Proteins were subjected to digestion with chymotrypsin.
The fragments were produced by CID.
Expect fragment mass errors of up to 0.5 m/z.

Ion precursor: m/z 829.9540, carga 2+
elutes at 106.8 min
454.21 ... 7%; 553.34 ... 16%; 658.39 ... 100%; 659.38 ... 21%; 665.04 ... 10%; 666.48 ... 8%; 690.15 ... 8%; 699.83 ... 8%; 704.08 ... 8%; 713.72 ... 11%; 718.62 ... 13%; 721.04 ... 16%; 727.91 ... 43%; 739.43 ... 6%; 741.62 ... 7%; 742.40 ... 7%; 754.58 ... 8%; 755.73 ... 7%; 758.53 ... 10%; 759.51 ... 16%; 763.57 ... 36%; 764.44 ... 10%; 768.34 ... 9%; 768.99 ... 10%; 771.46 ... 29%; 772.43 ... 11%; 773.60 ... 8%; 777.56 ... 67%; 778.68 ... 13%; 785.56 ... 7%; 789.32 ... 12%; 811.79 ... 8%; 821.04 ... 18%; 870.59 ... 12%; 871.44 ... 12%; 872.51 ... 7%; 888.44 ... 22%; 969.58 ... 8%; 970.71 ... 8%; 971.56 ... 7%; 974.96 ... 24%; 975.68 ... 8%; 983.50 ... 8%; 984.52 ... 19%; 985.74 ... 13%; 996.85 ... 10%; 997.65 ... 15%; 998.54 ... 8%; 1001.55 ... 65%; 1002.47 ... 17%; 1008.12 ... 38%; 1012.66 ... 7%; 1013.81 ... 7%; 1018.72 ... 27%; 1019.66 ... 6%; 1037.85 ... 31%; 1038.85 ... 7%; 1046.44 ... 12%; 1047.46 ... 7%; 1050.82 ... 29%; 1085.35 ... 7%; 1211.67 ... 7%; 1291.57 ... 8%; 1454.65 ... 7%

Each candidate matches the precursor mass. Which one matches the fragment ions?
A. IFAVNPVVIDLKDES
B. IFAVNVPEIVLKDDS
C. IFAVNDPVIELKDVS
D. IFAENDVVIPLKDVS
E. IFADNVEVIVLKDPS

D, that is, IFAENDVVIPLKDVS. In terms of matched b and y ions, the counts are 4 for A, 7 for B, 8 for C, 14 for D and 9 for E.

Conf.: very strong
Peak labels: 658.39 (y6); 771.46 (y7); 870.59 (y8); 969.58 (y9); 699.83 (y13++); 789.32 (b7); 888.44 (b8); 1001.55 (b9); 1211.67 (b11); 727.91 (b13++); 777.56 (b14++); 754.58 (y7-NH3); 983.50 (b9-H2O); 984.52 (b9-NH3); 821.04 (parent-H2O++); 659.38 (y6 isotope); 772.43 (y7 isotope); 1002.47 (b9 isotope)